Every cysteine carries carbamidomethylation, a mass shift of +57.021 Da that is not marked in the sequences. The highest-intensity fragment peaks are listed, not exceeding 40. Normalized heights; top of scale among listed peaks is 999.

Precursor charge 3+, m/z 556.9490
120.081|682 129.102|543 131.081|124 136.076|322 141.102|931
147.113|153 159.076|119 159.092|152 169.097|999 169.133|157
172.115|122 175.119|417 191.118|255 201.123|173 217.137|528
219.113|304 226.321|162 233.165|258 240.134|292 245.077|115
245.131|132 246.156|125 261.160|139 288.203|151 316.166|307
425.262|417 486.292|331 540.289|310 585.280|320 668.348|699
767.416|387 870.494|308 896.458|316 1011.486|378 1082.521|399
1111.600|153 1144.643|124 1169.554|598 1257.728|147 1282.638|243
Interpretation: APAFLSADEVQDHLR
How sure: 0.99
Next best: none
Modifications: none
Calculated monoisotopic mass: 1667.8267 Da
Mass error: -0.9 ppm
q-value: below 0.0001
From protein: Ketimine reductase mu-crystallin (Crym, Q9QYU4)
Position in protein: 4-18
Precursor neutral mass: 1667.825 Da
Interpreted peaks:
| m/z | ion |
|---|---|
| 120.081 | F immonium |
| 131.081 | int. SA-CO |
| 141.102 | a2 |
| 159.076 | int. SA |
| 169.097 | b2 |
| 175.119 | y1 |
| 191.118 | int. AF-CO |
| 201.123 | int. LS |
| 219.113 | int. AF |
| 233.165 | int. FL-CO |
| 240.134 | b3 |
| 245.077 | int. DE |
| 261.160 | int. FL |
| 288.203 | y2 |
| 316.166 | int. PAF |
| 425.262 | y3 |
| 540.289 | y4 |
| 585.280 | y10++ |
| 668.348 | y5 |
| 767.416 | y6 |
| 896.458 | y7 |
| 1011.486 | y8 |
| 1082.521 | y9 |
| 1169.554 | y10 |
| 1282.638 | y11 |

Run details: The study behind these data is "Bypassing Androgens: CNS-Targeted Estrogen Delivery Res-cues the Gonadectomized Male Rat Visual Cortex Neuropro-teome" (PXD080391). Sample from Rattus norvegicus. The study asks how androgen deprivation by orchiectomy changes the visual cortex proteome of male Brown Norway rats. It also tests whether brain-targeted estradiol delivery from DHED prodrug eye drops reverses these changes. The discovery comparison is intact (naive) versus orchiectomized rats, n=5 each; a second set compares orchiectomized rats given DHED or vehicle eye drops for 21 days. Sample conditions: strain: Brown Norway; material: visual cortex; treatment: orchiectomy. Proteins were cut into peptides with trypsin. Tandem mass spectra were obtained on Orbitrap Exploris 480.